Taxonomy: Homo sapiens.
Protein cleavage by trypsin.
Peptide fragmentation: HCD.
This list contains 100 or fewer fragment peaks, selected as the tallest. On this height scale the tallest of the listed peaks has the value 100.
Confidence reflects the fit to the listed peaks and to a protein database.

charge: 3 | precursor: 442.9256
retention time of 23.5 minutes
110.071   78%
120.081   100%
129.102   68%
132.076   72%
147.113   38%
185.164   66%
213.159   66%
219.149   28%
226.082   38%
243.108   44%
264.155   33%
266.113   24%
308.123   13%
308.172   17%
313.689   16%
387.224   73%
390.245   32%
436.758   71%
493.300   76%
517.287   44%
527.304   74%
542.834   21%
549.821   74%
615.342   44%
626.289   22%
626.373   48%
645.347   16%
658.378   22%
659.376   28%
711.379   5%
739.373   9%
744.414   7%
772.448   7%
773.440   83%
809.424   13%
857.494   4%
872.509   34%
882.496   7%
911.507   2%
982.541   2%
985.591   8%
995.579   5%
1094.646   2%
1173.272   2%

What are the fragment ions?
147.113 → y1 +K
390.245 → y3 +SR
527.304 → y4 +H
264.155 → y4++
626.373 → y5 +V
313.689 → y5++
773.440 → y6 +F
387.224 → y6++
872.509 → y7 +V
436.758 → y7++
985.591 → y8 +L
493.300 → y8++
542.834 → y9++ +V
243.108 → b2 +NQ
129.102 → y1-H2O
226.082 → b2-NH3
185.164 → int(VL-CO)
213.159 → int(VL)
110.071 → Imm-H
120.081 → Imm-F

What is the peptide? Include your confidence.
NQVLVFVHSRK 99%

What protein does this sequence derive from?
U5 small nuclear ribonucleoprotein 200 kDa helicase (SNRNP200, O75643), residues 719 to 729.

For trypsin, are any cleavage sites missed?
The missed-cleavage count is 1, with no cut after R10.

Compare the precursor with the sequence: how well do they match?
Compared with the calculated m/z (442.9262), the error amounts to -1.4 ppm.